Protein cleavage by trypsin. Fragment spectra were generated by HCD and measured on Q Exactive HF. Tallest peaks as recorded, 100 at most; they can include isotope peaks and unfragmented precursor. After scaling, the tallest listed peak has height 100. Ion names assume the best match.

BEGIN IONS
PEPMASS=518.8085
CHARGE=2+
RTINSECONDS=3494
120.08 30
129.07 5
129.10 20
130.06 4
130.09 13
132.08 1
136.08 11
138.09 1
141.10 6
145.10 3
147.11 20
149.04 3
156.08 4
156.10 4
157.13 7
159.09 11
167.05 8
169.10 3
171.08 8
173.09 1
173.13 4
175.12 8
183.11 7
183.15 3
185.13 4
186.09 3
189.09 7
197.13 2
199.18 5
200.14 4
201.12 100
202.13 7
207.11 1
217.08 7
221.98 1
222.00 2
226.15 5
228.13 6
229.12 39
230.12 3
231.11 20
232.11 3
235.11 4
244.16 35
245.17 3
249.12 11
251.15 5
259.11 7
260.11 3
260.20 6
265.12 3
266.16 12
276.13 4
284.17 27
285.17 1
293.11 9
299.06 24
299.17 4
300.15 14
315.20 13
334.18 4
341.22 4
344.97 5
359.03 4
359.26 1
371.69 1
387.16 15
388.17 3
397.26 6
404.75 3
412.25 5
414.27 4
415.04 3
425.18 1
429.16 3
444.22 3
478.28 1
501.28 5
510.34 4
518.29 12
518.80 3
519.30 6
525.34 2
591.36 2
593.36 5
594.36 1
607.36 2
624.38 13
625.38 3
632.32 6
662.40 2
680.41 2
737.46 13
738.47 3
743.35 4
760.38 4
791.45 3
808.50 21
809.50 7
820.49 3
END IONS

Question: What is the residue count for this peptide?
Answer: Length: 9 residues.

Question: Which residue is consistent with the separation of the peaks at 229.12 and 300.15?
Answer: Observed difference: 71.03. Matching residue: alanine (A). Residue mass: 71.04.

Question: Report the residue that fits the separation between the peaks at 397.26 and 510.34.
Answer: The gap equals 113.08 and corresponds to leucine or isoleucine (L/I), which has a residue mass of 113.08.

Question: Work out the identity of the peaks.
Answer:
- y1, 147.11
- y2, 284.17
- y3, 397.26
- y4, 510.34
- y5, 624.38
- y6, 737.46
- y7, 808.50
- y7++, 404.75
- b2, 229.12
- b3, 300.15
- y1-H2O, 129.10
- y1-NH3, 130.09
- y2-H2O, 266.16
- y5-NH3, 607.36
- a2, 201.12
- int. ALN, 299.17
- int. LNL, 341.22
- int. LALN, 412.25
- int. NLLH, 478.28
- a2 M+1, 202.13
- b2 M+1, 230.12
- y2 M+1, 285.17
- y5 M+1, 625.38
- y6 M+1, 738.47
- y7 M+1, 809.50

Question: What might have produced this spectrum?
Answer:
1) DLALNLLHK - firm
Likely co-fragmented peptide: EFQMWAPK (2+, m/z 518.75): y2 244.16, y3 315.20, y4 501.28, y5 632.32, y6 760.38